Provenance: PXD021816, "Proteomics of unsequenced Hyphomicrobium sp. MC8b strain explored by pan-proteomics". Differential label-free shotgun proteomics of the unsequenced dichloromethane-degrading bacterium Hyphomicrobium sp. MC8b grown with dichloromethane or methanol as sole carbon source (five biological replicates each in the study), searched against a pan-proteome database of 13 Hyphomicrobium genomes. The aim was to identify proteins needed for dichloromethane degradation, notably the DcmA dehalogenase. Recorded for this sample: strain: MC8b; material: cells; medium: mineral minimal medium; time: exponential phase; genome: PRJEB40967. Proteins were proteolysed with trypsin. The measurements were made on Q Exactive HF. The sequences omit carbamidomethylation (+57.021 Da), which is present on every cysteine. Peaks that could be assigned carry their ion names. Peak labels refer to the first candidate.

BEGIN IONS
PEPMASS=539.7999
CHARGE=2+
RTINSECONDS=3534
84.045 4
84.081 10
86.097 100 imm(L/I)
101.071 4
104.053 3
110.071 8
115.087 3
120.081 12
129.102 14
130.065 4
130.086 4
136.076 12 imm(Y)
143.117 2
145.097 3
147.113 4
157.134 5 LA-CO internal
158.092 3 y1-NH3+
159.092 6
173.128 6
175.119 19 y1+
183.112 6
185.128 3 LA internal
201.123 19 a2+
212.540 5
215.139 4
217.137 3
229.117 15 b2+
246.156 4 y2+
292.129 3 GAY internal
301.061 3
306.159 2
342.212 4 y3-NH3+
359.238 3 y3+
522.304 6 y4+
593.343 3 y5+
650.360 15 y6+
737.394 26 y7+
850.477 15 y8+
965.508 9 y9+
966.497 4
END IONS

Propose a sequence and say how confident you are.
{"LDLSGAYLAR": "99%"}

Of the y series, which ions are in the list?
y1, y2, y3, y4, y5, y6, y7, y8 and y9.

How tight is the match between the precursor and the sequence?
The computed m/z is 539.7982; the error is therefore +3.1 ppm.

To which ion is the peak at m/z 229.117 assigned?
The peak at m/z 229.117 is assigned to b2+, which represents the first 2 residues (LD), charge 1+.

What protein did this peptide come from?
Iron-regulated ABC transporter permease protein SufD (SAMN04488557_0946, A0A1I7N0M5, Hyphomicrobium facile), residues 289 to 298.